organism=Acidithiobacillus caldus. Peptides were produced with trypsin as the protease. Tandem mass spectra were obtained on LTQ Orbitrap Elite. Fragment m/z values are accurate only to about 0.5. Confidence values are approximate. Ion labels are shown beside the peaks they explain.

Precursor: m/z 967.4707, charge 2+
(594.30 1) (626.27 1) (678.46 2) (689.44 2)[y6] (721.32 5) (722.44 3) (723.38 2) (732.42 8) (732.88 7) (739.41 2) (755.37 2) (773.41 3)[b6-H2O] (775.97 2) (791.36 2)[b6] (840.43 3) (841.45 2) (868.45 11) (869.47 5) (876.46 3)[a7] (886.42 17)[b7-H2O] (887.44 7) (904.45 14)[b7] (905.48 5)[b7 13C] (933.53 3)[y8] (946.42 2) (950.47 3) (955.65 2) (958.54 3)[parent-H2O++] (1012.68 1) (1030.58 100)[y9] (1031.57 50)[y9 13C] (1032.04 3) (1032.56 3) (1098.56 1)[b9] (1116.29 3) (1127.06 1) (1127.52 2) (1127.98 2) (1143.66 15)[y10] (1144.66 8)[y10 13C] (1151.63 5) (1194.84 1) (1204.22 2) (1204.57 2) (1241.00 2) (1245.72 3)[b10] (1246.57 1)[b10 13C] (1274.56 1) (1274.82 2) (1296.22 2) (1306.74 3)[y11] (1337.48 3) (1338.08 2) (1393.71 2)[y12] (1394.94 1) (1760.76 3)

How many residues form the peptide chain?
16 residues in total.

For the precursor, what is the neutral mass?
1932.927 Da, obtained as 2 × (m/z − 1.00728).

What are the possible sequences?
YETFSYLPPFSAEQVR - very strong, 99%

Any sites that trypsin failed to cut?
No missed sites.

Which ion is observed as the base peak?
The peak at m/z 1030.58 comes from y9, that is, the last 9 residues (PPFSAEQVR), charge 1+.

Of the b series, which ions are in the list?
b6, b7, b9 and b10.